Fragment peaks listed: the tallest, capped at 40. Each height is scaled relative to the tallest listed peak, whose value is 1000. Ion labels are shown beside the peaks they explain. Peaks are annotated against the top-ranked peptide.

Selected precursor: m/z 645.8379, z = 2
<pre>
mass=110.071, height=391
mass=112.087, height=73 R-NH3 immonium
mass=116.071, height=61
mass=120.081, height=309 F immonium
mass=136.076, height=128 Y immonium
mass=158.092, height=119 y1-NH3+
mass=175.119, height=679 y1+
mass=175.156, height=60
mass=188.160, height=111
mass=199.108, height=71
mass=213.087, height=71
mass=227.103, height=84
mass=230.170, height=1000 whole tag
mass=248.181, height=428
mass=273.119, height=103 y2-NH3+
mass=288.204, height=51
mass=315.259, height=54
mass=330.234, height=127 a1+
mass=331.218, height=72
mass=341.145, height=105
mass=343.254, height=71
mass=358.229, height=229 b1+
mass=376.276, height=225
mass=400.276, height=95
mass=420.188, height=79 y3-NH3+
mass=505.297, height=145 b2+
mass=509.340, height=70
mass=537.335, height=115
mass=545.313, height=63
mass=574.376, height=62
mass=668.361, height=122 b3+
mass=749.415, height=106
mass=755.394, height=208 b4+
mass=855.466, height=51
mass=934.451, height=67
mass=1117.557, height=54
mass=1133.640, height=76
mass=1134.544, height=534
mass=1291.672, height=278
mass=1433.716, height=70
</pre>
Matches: {"[+229.1629]-QFYSVFDR": 0.99}
Mods: a TMT 6/10/11-plex tag on the N-terminus
Calculated mass: 1289.6607 Da
Precursor error: +0.4 ppm
Bonds covered: 5 of 7
Protein match: Cathepsin E (CTSE, P14091)
Location: 377-384
Protein's organism: Homo sapiens
Observed mass: 1289.661 Da
Order taken from the database: V5-D7

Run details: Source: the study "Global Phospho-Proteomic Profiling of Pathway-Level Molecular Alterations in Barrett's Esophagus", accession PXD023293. Source organism: Homo sapiens. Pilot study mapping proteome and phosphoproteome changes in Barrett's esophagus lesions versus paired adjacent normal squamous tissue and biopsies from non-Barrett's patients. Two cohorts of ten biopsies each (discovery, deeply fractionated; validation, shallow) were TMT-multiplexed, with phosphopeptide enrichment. Conditions of this sample: material: esophageal biopsy; multiplexed: Barrett's esophagus, paired adjacent normal and non-Barrett's control biopsies. Protein digestion was performed with trypsin. The instrument used was Q Exactive HF-X. Peaks come from MaxQuant's processed lists, in which most multiply charged fragments are given as 1+.